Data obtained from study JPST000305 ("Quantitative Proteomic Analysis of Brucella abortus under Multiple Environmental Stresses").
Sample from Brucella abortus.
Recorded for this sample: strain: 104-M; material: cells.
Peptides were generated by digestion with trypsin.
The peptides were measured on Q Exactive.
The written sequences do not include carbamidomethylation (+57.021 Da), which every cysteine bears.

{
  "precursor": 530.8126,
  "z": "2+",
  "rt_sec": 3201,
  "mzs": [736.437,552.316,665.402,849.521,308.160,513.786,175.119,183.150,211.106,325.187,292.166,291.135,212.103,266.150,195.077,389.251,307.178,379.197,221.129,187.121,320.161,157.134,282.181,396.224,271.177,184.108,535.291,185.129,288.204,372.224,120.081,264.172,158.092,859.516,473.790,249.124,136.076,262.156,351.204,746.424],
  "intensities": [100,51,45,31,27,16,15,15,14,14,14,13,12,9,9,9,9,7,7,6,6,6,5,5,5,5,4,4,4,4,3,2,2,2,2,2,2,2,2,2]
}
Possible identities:
1. NPLAIYTLR (99%)
Modifications: none; Mass error: +2.8 ppm; Explained intensity: 77%; Bonds covered: 8 of 8; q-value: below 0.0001; Measured neutral mass: 1059.611 Da
Fragment assignments:
- y1, 175.119
- y2, 288.204
- y3, 389.251
- y4, 552.316
- y5, 665.402
- y6, 736.437
- y7, 849.521
- y8^2+, 473.790
- b2, 212.103
- b3, 325.187
- b4, 396.224
- y1-17, 158.092
- y2-17, 271.177
- y3-17, 372.224
- y4-17, 535.291
- b2-17, 195.077
- b3-18, 307.178
- b3-17, 308.160
- b4-17, 379.197
- a2, 184.108
- internal LA-28, 157.134
- internal LA, 185.129
- internal PLA, 282.181
- immonium Y, 136.076